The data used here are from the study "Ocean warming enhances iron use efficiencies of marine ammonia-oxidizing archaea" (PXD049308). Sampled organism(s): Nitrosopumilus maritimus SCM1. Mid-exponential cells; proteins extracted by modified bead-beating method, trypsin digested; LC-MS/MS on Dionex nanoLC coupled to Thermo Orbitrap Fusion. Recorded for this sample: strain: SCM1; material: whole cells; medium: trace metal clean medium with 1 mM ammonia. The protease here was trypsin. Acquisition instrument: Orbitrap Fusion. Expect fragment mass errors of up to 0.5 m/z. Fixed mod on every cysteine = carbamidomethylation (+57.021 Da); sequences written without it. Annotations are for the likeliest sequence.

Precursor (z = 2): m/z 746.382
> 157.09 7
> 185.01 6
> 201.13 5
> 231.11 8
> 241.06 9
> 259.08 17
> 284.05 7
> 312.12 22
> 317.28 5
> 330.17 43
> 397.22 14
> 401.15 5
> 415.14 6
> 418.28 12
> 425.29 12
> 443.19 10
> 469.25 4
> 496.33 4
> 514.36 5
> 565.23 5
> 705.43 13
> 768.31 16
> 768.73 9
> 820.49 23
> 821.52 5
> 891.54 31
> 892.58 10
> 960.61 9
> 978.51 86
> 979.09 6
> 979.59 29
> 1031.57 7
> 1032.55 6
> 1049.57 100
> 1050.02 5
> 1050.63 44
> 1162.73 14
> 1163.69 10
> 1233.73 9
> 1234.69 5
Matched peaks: {"a2": 231.11, "b2-H2O": 241.06, "b2": 259.08, "b3-H2O": 312.12, "y3": 317.28, "b3": 330.17, "a4": 415.14, "y4": 418.28, "b4-H2O": 425.29, "b4": 443.19, "b5-H2O": 496.33, "y7": 705.43, "y8": 820.49, "y8 isotope": 821.52, "y9": 891.54, "y9 isotope": 892.58, "y10-H2O": 960.61, "y10": 978.51, "y11-H2O": 1031.57, "y11": 1049.57, "y12": 1162.73, "y12 isotope": 1163.69, "y13": 1233.73, "y13 isotope": 1234.69}
First choice: EEALASADSSITGLK [firm, 99%]
Modified residues: none
Elemental formula: C62H106N16O26
Matched intensity: 73%
Cleavages seen: 9 of 14
Taxon: Nitrosopumilus maritimus
Observed mass: 1490.749 Da
Stretches of unproven order: S9-I11, G13-K15